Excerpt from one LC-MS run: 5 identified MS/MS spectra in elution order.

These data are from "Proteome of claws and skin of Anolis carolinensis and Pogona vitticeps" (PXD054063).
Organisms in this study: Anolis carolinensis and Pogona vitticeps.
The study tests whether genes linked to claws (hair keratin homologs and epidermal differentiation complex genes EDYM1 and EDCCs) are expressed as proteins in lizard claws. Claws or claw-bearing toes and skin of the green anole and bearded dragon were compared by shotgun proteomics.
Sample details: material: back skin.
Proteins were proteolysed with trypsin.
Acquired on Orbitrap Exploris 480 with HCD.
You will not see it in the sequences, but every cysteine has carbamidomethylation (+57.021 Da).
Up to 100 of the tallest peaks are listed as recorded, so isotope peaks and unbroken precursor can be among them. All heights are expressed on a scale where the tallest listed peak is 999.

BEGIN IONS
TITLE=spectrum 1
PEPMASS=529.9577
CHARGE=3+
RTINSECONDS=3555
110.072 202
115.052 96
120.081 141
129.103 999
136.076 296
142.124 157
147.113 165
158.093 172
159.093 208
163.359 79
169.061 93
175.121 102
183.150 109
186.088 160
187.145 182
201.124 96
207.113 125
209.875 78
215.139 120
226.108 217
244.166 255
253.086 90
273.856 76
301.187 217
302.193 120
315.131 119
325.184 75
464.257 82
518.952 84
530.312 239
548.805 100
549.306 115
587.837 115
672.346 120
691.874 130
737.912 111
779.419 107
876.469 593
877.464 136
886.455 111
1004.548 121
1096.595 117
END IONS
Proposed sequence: NAEVGLKPVWYSPK [99%]
Modifications: none
Elemental formula: C75H114N18O20
Intensity explained: 47%
Protein match: Bifunctional glutamate/proline--tRNA ligase isoform X1 (EPRS1, A0ABM5FM87)
Measured neutral mass: 1586.851 Da
Assignments: 129.10 y1-H2O, 876.47 y7, 136.08 Y immonium, 244.17 y2, 159.09 W immonium, 158.09 a2, 147.11 y1, 186.09 b2, 315.13 b3, 587.84 y10++, 779.42 y6, 169.06 b2-NH3

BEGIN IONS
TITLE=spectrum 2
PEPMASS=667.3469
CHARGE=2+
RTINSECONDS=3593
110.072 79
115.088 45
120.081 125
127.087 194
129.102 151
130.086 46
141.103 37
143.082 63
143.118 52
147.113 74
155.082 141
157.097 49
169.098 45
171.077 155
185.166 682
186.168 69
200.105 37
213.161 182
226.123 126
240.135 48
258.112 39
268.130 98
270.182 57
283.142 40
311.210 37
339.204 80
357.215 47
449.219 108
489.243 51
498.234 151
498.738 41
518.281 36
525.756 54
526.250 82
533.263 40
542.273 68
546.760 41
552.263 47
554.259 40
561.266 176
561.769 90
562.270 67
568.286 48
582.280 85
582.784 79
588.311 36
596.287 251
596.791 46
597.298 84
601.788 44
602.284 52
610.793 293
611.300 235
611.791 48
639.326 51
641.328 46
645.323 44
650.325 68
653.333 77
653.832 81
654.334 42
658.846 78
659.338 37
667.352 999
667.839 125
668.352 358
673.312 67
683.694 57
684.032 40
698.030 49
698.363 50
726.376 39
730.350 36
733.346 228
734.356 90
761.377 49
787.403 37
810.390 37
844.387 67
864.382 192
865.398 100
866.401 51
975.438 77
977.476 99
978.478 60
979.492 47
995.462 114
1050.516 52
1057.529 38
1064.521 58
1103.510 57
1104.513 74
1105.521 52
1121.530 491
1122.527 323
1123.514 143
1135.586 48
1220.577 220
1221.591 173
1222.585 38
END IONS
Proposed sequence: IVGSIMHFGNMK [99%]
Modifications: none
Elemental formula: C59H96N16O15S2
Intensity explained: 47%
Protein match: LOW QUALITY PROTEIN: myosin-7B (MYH7B, A0ABM5G4M9)
Measured neutral mass: 1332.679 Da
Assignments: 185.17 a2, 1121.53 y10, 1122.53 y10 13C, 610.79 y11++, 596.29 y5, 733.35 y6, 1220.58 y11, 864.38 y7, 213.16 b2, 561.27 y10++, 1221.59 y11 13C, 129.10 y1-H2O, 120.08 F immonium, 449.22 y4, 977.48 y8, 734.36 y6 13C, 561.77 y10++ 13C, 339.20 b4-H2O, 110.07 H immonium, 147.11 y1, 1104.51 y10-NH3, 186.17 a2 13C, 562.27 y10++ 13C2, 978.48 y8 13C, 1064.52 y9, 270.18 b3, 1103.51 y10-H2O, 602.28 y11-NH3++, 1105.52 y10-NH3 13C, 489.24 y8++, 157.10 VG internal, 552.26 y10-H2O++, 357.22 b4, 130.09 y1-NH3, 601.79 y11-H2O++, 1222.59 y11 13C2

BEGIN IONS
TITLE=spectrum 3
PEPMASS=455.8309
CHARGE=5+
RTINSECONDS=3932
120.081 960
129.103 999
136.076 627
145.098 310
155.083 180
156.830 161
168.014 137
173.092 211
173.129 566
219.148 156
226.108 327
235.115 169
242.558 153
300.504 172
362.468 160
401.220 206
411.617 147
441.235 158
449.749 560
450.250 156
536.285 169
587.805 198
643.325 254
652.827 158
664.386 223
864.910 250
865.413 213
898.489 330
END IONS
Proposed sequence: ATVFKDFYEFEPHKFQNK [90%]
Modifications: none
Elemental formula: C109H151N25O29
Intensity explained: 72%
Measured neutral mass: 2274.118 Da
Assignments: 129.10 y1-H2O, 120.08 F immonium, 136.08 Y immonium, 449.75 y7++, 898.49 y7, 145.10 a2, 643.33 y10-H2O++, 864.91 y13++, 664.39 y5, 865.41 y13++ 13C, 173.09 b2, 401.22 y6++, 587.81 y9++, 155.08 b2-H2O, 536.29 y4, 441.24 y7-NH3++, 450.25 y7++ 13C

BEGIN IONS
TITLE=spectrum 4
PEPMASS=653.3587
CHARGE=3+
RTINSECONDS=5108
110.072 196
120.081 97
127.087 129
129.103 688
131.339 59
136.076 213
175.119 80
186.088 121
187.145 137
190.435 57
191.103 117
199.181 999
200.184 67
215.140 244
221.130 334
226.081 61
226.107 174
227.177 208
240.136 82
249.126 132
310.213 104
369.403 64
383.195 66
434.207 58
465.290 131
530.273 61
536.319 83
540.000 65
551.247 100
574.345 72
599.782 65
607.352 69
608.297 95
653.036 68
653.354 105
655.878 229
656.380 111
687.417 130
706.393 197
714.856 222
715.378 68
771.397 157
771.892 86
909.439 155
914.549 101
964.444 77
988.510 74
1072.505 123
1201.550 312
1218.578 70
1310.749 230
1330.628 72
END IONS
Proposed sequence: TFANITPAEVNILVGKDR [90%]
Modifications: none
Elemental formula: C87H144N24O27
Intensity explained: 24%
Protein match: Profilin (PFN1, A0A6J0U4B4)
Measured neutral mass: 1957.054 Da
Assignments: 221.13 a2, 1310.75 y12, 655.88 y12++, 706.39 y13++, 249.13 b2, 687.42 y6, 656.38 y12++ 13C, 914.55 y8, 120.08 F immonium, 175.12 y1, 574.35 y5, 607.35 y11++, 530.27 b5-NH3, 434.21 b4

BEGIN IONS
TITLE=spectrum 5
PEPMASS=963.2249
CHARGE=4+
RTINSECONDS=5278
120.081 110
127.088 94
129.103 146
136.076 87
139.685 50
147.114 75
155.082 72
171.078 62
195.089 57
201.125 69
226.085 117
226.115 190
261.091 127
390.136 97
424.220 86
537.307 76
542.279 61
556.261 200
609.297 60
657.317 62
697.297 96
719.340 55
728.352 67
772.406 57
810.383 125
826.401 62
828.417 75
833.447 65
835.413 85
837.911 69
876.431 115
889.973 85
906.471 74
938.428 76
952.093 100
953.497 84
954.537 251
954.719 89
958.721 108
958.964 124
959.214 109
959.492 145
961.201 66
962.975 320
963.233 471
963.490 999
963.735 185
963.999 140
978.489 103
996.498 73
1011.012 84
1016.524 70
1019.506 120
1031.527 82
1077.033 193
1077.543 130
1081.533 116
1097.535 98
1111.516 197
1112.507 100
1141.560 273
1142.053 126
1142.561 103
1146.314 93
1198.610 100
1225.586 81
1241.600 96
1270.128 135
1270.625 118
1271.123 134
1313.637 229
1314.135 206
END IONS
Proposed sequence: MEEIGHISVDISGSLEDQMNHLKQHEQNIINYK [99%]
Modifications: none
Elemental formula: C164H261N47O56S2
Intensity explained: 45%
Measured neutral mass: 3848.870 Da
Assignments: 1141.56 y18++, 1313.64 y22++, 1314.14 y22++ 13C, 556.26 b10++, 1111.52 b10, 1077.03 y17++, 129.10 y1-H2O, 1270.13 y21++, 1271.12 y21++ 13C2, 1077.54 y17++ 13C, 261.09 b2, 1142.05 y18++ 13C, 810.38 b7, 958.96 parent-NH3++++, 1019.51 y16++, 1270.63 y21++ 13C, 959.21 parent-NH3++++ 13C, 958.72 parent-H2O++++, 978.49 b9-H2O, 1142.56 y18++ 13C2, 1097.54 y28+++, 390.14 b3, 697.30 b6, 1241.60 y20++, 136.08 Y immonium, 424.22 y3, 889.97 y14++, 1011.01 y16-NH3++, 537.31 y4, 147.11 y1, 996.50 b9, 201.13 IS internal, 728.35 b14++, 195.09 GH internal, 719.34 b14-H2O++